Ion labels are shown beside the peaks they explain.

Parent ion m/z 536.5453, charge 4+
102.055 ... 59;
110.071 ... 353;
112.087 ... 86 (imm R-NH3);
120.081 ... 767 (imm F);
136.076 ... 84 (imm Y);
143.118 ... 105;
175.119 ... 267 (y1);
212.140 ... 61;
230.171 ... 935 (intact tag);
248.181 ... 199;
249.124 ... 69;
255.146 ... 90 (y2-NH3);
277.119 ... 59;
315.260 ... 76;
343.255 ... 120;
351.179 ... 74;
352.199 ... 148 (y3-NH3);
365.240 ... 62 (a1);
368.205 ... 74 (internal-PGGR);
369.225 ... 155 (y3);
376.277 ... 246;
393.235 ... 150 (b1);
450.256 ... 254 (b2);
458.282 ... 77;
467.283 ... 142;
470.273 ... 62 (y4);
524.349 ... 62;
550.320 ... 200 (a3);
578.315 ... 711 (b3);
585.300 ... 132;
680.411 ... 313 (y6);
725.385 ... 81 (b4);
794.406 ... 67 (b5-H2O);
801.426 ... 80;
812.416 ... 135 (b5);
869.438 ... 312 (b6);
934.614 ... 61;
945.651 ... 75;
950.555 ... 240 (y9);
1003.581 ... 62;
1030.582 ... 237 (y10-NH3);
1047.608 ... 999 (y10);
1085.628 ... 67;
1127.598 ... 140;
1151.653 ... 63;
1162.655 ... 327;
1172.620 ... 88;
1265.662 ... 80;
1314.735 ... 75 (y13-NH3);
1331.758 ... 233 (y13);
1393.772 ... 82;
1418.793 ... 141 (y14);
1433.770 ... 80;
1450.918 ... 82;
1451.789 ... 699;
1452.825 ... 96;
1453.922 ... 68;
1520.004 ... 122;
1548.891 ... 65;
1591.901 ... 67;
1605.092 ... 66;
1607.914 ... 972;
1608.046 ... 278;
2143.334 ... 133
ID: (+229.16)-YGQFSGLNPGGRPITPPR, probability 99%
Calculated monoisotopic mass: 2142.1537 Da
Cleavages seen: 12 of 17
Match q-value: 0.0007
Protein's organism: Homo sapiens
Residues the ladder does not order: L7-N8, G10-R12, P13-I14

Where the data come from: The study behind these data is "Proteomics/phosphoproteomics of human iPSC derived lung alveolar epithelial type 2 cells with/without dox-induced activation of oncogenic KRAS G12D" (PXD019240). Source organism: Homo sapiens. Enzymatic digestion was performed using trypsin. MS used: Q Exactive HF-X. The software merged each recognised isotope cluster into one peak at charge 1.